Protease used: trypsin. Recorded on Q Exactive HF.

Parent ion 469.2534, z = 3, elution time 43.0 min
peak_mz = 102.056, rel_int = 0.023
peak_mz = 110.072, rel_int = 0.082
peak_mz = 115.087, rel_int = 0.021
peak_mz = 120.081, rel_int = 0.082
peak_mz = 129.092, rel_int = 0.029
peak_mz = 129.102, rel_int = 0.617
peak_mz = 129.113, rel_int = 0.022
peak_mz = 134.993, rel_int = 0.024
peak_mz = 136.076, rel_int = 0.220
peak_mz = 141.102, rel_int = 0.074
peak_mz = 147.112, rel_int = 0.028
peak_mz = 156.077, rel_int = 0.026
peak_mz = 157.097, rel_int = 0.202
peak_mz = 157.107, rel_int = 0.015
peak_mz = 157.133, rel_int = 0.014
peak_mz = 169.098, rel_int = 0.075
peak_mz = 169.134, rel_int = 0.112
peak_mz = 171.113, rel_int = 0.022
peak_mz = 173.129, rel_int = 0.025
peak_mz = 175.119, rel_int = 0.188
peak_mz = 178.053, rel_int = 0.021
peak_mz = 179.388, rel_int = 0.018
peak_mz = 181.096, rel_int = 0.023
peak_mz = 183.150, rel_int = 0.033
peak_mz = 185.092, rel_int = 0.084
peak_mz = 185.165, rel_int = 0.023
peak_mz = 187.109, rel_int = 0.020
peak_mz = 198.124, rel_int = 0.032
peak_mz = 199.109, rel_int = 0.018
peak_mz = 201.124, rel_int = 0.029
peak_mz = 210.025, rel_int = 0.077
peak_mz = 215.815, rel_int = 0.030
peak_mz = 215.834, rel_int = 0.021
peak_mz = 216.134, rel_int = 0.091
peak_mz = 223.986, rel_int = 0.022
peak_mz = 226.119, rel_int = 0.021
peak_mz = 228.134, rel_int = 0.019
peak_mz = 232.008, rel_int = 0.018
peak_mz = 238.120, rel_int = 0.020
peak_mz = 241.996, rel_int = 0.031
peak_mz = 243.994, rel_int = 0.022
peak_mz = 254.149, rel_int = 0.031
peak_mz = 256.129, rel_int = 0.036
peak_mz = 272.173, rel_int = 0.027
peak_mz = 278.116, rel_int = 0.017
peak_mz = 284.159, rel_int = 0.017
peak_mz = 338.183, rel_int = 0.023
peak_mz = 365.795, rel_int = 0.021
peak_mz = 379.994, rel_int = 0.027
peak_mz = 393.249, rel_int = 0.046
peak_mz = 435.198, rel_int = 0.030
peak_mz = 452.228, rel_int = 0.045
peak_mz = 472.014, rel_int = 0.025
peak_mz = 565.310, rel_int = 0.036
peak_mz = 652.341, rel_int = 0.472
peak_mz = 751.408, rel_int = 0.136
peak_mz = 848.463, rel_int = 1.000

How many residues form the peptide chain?
13 residues in total.

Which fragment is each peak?
imm(R) = 129.11, imm(Y) = 136.08, int. PA-CO = 141.10, a2 = 157.10, y1-H2O = 157.11, int. PA = 169.10, int. SI-CO = 173.13, y1 = 175.12, b2 = 185.09, int. VS = 187.11, int. SK-H2O = 198.12, int. SI = 201.12, int. SK = 216.13, a3 = 228.13, b3-H2O = 238.12, b3 = 256.13, int. PVS = 284.16, y2 = 338.18, y3-NH3 = 435.20, y3 = 452.23, y4 = 565.31, y5 = 652.34, y6 = 751.41, y7 = 848.46

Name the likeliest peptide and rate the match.
SPASSKPVSINYR (confidence 99%)